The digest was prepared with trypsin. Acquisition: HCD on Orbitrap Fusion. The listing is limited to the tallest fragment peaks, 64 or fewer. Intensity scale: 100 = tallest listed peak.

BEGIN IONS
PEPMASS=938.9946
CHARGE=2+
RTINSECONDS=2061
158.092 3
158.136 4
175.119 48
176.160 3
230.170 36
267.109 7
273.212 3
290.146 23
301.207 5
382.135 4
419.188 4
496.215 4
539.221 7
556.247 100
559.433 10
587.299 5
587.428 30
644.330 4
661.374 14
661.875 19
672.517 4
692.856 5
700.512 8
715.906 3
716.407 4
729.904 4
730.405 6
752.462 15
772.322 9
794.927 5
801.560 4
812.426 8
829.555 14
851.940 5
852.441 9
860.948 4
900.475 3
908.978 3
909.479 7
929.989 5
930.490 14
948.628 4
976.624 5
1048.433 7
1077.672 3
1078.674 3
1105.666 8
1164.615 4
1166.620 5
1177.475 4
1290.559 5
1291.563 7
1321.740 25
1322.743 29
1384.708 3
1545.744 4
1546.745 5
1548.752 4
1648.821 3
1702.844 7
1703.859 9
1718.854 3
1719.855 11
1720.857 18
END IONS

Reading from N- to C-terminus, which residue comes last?
Arginine, R.

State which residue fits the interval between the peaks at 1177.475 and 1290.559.
Delta = 113.084; match: leucine or isoleucine (L/I) (residue mass 113.084).

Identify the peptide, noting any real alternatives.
{"(+229.16)-K(+229.16)IEFETDHEDR": "99%"}

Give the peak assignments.
158.092: y(1)-NH3
175.119: y(1)
230.170: tag ion
267.109: internal HE
290.146: y(2)
382.135: internal DHE
419.188: y(3)
539.221: y(4)-NH3
556.247: y(4)
559.433: a(1)
587.428: b(1)
661.374: b(7) 2+
661.875: b(7) 2+ isotope
672.517: a(2)
700.512: b(2)
729.904: b(8) 2+
730.405: b(8) 2+ isotope
772.322: y(6)
801.560: a(3)
829.555: b(3)
851.940: b(10) 2+
852.441: b(10) 2+ isotope
929.989: precursor-H2O 2+
930.490: precursor-NH3 2+
948.628: a(4)
976.624: b(4)
1048.433: y(8)
1077.672: a(5)
1078.674: a(5) isotope
1105.666: b(5)
1177.475: y(9)
1290.559: y(10)
1291.563: y(10) isotope
1321.740: b(7)
1322.743: b(7) isotope

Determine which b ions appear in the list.
b1, b2, b3, b4, b5, b7, b8 and b10.

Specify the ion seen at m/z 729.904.
At m/z 729.904 the ion is b(8) 2+, which denotes the first 8 residues (KIEFETDH), charge 2+.